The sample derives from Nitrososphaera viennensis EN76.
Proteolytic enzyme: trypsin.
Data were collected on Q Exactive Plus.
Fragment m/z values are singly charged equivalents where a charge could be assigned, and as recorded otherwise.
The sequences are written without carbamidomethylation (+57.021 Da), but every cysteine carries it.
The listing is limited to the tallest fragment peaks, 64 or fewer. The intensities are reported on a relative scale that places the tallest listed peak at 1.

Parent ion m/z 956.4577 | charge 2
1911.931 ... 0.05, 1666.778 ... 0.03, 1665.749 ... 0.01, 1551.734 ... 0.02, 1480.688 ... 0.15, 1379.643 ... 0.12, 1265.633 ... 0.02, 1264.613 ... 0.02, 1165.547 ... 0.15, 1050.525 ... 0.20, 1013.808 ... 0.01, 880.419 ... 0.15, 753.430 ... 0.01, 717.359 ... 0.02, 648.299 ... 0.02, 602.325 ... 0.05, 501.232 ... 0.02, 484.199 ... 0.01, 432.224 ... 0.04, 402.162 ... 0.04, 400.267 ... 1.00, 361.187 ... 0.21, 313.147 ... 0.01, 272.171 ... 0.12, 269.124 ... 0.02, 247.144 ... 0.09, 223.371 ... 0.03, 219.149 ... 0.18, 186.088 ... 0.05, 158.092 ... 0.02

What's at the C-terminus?
Lysine (K).

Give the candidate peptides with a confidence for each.
FVNATDVDGIYDSDPRK (99%)

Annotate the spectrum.
400.267 (y3), 602.325 (y5), 717.359 (y6), 880.419 (y7), 1050.525 (y9), 1165.547 (y10), 1264.613 (y11), 1379.643 (y12), 1480.688 (y13), 1551.734 (y14), 247.144 (b2), 361.187 (b3), 432.224 (b4), 648.299 (b6), 219.149 (a2), 158.092 (internal-NA-28), 186.088 (internal-NA), 402.162 (internal-NATD)

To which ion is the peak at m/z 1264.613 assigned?
The peak at m/z 1264.613 belongs to y11, i.e. the last 11 residues (VDGIYDSDPRK), charge 1+.

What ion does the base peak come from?
The signal at m/z 400.267 is annotated y3: the last 3 residues (PRK), charge 1+.